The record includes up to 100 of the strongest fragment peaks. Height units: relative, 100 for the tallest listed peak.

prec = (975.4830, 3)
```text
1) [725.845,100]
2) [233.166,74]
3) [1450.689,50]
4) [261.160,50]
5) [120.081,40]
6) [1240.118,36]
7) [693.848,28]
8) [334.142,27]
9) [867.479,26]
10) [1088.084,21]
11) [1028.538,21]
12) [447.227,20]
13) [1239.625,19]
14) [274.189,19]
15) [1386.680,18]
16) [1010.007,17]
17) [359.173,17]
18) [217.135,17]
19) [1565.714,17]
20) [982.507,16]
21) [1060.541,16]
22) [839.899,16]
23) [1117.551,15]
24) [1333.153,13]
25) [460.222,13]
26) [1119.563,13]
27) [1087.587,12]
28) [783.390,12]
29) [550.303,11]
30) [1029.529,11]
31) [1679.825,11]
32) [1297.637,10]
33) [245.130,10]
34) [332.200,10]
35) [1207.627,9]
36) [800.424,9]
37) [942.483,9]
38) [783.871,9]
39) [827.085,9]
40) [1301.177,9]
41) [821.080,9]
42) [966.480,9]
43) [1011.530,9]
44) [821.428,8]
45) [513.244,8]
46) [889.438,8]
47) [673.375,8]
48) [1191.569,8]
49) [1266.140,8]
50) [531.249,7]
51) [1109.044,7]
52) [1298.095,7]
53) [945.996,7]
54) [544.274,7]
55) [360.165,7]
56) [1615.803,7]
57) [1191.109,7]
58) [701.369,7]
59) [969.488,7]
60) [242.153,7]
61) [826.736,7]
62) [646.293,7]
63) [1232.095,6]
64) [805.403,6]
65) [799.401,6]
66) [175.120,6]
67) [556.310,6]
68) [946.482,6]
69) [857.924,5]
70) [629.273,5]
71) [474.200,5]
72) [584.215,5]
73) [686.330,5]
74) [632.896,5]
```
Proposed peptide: IFADPFNTAGLVIDPSM[+15.9949]HDGFIFEVR (moderate, 70%) / IFADPFNTAGLVIDPSM[+15.9949]HDGFLFEVR (very weak, 25%)
Fragment matches (best match): {"immonium F": 120.081, "y1": 175.120, "PF-CO internal": 217.135, "a2": 233.166, "AGL internal": 242.153, "PF internal": 245.130, "b2": 261.160, "y2": 274.189, "b3": 332.200, "FAD internal": 334.142, "PFN internal": 359.173, "b4": 447.227, "PFNT internal": 460.222, "DPFN internal": 474.200, "b5": 544.274, "y4": 550.303, "PSM[+15.9949]HD internal": 584.215, "y12-CH4SO²⁺": 693.848, "y12²⁺": 725.845, "b7": 805.403, "y14²⁺": 839.899, "y7": 867.479, "y15²⁺": 889.438, "p-H2O³⁺": 969.488, "y8": 982.507, "y18²⁺": 1010.007, "y19-CH4SO²⁺": 1028.538, "y19²⁺": 1060.541, "y20-NH3²⁺": 1109.044, "y20²⁺": 1117.551, "y9": 1119.563, "y21²⁺": 1191.109, "y22²⁺": 1239.625, "y22²⁺ 13C": 1240.118, "y12-CH4SO": 1386.680, "y12": 1450.689, "y13": 1565.714}

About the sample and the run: Biological source: Desulfofundulus sp. TPOSR. Conditions of this sample: strain: TPOSR (DSM 110707); genome: GCF_011393055.1; material: cells; treatment: lactate (20 mM) as electron donor; time: mid-exponential phase. The peptides result from digestion with trypsin. Fragmentation was carried out by HCD, with Orbitrap Exploris 480 as the instrument.